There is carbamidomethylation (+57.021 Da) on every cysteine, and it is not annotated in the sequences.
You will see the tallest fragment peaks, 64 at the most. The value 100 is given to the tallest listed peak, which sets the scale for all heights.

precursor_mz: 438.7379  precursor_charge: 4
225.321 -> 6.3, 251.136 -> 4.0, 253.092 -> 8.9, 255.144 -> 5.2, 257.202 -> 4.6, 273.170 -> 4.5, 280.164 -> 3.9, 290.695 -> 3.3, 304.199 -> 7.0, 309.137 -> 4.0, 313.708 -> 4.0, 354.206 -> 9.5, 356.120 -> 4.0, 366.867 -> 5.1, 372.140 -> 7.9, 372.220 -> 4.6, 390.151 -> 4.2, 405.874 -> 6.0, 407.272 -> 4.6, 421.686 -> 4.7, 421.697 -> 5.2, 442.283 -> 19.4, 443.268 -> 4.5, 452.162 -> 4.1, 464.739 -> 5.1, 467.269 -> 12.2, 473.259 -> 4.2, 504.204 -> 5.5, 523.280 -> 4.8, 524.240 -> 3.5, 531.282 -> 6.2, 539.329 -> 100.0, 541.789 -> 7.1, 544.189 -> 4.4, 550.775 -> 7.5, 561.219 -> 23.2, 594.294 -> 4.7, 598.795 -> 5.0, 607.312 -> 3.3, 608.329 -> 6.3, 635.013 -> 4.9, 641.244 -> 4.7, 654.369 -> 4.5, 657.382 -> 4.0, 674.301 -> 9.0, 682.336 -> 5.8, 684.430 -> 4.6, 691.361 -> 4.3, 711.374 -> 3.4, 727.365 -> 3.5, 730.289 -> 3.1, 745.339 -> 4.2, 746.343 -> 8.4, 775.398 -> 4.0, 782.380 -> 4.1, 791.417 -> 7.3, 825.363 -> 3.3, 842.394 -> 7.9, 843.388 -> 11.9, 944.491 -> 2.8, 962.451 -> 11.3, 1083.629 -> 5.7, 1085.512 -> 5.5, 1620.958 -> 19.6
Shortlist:
1. DKKPALGNHHDPAVPR (prob. 90%)
Mods: none | Monoisotopic mass: 1750.9227 Da | Mass error: -0.1 ppm | Explained intensity: 37% | Bond coverage: 7 of 15 | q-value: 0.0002 | Protein match: Amyloid beta A4 precursor protein-binding family B member 1-interacting protein (APBB1IP, Q7Z5R6) | Protein positions: 492-507 | Neutral mass: 1750.922 Da | Residues the ladder does not order: D1-K3, P4-N8, V14-R16
Assigned peaks:
ion	m/z
y2-NH3	255.144
b10^3	366.867
b3	372.220
int(HHD)	390.151
y4	442.283
y8^2	464.739
b5-NH3	523.280
y5	539.329
b11-NH3^2	598.795
b11^2	607.312
y6	654.369
b13-H2O^2	682.336
b13^2	691.361
y7	791.417
b9-NH3	944.491

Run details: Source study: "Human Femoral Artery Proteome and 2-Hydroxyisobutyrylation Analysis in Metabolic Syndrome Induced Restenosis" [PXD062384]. Source species: Homo sapiens. The protein sample was treated with trypsin for digestion. Which instrument? timsTOF Pro. Fragment m/z values are singly charged equivalents where a charge could be assigned, and as recorded otherwise.